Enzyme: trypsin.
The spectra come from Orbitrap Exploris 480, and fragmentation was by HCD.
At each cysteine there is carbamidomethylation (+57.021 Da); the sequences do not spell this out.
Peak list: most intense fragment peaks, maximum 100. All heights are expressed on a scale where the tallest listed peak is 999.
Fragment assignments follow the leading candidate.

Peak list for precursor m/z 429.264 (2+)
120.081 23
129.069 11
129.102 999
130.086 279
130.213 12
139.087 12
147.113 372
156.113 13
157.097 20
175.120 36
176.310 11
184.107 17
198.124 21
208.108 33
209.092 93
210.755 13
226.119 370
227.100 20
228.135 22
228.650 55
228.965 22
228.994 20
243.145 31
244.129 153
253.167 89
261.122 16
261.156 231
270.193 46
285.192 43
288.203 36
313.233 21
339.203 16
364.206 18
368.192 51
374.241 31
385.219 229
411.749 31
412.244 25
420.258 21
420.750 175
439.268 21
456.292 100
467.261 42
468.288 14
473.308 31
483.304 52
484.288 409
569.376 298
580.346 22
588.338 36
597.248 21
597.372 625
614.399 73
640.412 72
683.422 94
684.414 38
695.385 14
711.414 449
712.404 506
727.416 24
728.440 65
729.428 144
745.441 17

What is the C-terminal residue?
The residue is lysine (K).

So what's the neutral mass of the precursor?
With 1.00728 as the proton mass, (m/z − 1.00728) × 2 = 856.513 Da.

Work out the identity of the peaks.
y1-H2O at 129.102, b5 at 597.372, b6 at 711.414, b4 at 484.288, y1 at 147.113, a5 at 569.376, y1-NH3 at 130.086, y2 at 261.156, b3 at 385.219, precursor-NH3²⁺ at 420.750, y2-NH3 at 244.129, a4 at 456.292, a6 at 683.422, b2-NH3 at 253.167, b3-NH3 at 368.192, b2 at 270.193, b4-NH3 at 467.261, y5 at 588.338, y4 at 473.308, y2-H2O at 243.145, y3 at 374.241, y6-NH3 at 727.416, LN internal at 228.135, b5-NH3 at 580.346, precursor-H2O²⁺ at 420.258, y6-NH3²⁺ at 364.206

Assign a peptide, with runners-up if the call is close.
LRDVLNK - 0.99

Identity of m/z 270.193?
The peak at m/z 270.193 is the ion b2, which here means the first 2 residues (LR), charge 1+.

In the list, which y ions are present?
y1, y2, y3, y4 and y5.

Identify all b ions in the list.
b2, b3, b4, b5 and b6.